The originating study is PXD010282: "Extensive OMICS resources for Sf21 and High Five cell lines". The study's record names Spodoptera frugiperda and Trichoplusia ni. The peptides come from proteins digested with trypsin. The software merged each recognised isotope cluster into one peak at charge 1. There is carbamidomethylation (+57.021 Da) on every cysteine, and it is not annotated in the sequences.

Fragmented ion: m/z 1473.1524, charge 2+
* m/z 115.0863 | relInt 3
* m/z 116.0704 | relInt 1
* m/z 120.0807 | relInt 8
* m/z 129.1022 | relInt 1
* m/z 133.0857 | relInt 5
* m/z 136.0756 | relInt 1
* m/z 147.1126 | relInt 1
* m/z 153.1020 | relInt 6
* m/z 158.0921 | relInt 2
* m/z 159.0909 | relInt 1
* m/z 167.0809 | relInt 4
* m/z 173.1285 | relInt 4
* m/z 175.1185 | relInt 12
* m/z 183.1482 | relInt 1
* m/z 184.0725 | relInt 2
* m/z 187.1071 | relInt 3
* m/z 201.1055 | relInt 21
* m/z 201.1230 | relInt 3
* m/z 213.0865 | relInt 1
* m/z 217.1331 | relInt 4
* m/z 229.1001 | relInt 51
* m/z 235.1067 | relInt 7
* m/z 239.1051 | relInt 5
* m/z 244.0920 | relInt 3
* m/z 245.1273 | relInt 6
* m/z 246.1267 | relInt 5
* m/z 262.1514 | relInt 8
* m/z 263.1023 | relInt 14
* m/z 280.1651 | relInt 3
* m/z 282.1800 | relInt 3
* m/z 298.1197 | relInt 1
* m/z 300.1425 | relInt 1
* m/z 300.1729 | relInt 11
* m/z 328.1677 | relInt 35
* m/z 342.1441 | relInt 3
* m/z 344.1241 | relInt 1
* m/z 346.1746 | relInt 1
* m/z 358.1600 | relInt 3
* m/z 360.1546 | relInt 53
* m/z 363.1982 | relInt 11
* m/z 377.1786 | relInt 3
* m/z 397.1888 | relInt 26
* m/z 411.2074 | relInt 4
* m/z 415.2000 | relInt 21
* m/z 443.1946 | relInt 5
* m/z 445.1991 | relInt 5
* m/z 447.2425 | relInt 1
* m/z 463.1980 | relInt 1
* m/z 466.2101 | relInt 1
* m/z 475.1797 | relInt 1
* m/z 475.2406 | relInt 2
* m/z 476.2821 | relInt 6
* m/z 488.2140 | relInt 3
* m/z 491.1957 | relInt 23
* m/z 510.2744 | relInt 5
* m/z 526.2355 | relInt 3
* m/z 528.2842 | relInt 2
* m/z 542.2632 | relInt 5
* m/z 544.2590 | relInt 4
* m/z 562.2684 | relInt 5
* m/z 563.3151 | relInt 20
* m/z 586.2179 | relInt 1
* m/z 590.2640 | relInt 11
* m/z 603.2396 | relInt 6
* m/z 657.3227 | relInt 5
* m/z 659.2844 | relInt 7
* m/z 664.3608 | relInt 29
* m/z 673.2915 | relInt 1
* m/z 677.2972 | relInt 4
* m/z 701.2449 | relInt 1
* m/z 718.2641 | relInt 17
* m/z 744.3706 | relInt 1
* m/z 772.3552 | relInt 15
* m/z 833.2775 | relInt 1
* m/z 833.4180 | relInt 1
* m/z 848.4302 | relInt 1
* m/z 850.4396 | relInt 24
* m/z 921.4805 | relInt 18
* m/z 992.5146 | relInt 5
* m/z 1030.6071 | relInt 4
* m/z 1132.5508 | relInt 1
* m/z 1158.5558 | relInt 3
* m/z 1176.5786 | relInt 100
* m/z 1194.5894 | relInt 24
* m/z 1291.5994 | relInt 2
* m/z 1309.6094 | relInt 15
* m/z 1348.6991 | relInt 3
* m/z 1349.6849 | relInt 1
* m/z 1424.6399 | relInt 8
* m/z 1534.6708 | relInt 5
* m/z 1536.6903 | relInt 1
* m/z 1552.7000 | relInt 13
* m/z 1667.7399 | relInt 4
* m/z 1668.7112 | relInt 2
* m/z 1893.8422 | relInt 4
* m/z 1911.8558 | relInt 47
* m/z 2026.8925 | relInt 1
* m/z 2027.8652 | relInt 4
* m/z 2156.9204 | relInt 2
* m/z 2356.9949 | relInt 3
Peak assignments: y1 at 175.1185, y2 at 262.1514, y3 at 363.1982, y4 at 476.2821, y5 at 563.3151, y6 at 664.3608, y7 at 850.4396, y8 at 921.4805, y9 at 992.5146, y10 at 1194.5894, y11 at 1309.6094, y12 at 1424.6399, y13 at 1552.7000, y14 at 1667.7399, y16 at 1911.8558, y17 at 2026.8925, b2 at 263.1023, b3 at 360.1546, b4 at 491.1957, b5 at 590.2640, b6 at 677.2972, y1-NH3 at 158.0921, y2-NH3 at 245.1273, y3-NH3 at 346.1746, y7-NH3 at 833.4180, y10-H2O at 1176.5786, y11-H2O at 1291.5994, y16-H2O at 1893.8422, b3-H2O at 342.1441, b6-H2O at 659.2844, a2 at 235.1067, a4 at 463.1980, a5 at 562.2684, internal SI-CO at 173.1285, internal VS at 187.1071, internal PM-CO at 201.1055, internal SI at 201.1230, internal DP at 213.0865, internal PM at 229.1001, internal DQ at 244.0920, internal PMV at 328.1677, internal IED at 358.1600, internal PMVS at 415.2000, internal DPFD at 475.1797, internal PFDQ at 488.2140, internal PMVSI at 528.2842, internal PFDQD at 603.2396, internal PMVSIE at 657.3227, internal PFDQDD at 718.2641, immonium F at 120.0807, immonium W at 159.0909
Matches:
* DFPMVSIEDPFDQDDW(+15.99)AAWTSLTSR, 99%
Formula: C131H185N31O45S
Calculated mass: 2944.2862 Da
Precursor error: +1.4 ppm
Share of listed intensity explained: 80%
Measured neutral mass: 2944.290 Da
Residues the ladder does not order: D1-F2, I7-E8, P10-F11